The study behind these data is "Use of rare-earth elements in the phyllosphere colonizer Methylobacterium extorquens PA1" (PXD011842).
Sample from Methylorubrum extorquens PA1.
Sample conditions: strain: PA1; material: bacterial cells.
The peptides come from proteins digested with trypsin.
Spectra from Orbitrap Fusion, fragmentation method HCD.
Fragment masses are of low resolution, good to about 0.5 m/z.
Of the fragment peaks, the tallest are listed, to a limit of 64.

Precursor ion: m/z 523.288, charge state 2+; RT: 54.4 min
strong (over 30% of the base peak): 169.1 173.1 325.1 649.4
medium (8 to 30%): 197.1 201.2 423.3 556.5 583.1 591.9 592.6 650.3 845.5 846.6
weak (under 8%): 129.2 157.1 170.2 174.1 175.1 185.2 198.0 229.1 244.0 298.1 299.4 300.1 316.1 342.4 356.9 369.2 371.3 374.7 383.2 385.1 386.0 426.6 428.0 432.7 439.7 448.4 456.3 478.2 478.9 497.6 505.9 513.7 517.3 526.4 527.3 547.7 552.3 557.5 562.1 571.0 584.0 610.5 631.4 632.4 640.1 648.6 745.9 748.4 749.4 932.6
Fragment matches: 175.1 -> y(1) +R | 423.3 -> y(3) +TF | 552.3 -> y(4) +E | 649.4 -> y(5) +P | 325.1 -> y(5)^2 | 374.7 -> y(6)^2 +V | 845.5 -> y(7) +P | 201.2 -> b(2) +SL | 298.1 -> b(3) +P | 157.1 -> y(1)-H2O | 631.4 -> y(5)-H2O | 173.1 -> a(2) | 650.3 -> y(5) isotope | 846.6 -> y(7) isotope
Leading candidate: SLPVPETFR
ID confidence: confident, 99%
Modified residues: none; Chemical formula: C48H76N12O14; Theoretical neutral mass: 1044.5604 Da; Intensity explained: 55%; Bond coverage: 6 of 8; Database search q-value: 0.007; Protein: Phosphoenolpyruvate carboxylase (ppc, A0A1S1P929); Residues: 300-308; Observed mass: 1044.561 Da; Order not fixed by the main ion series: S1-L2, T7-F8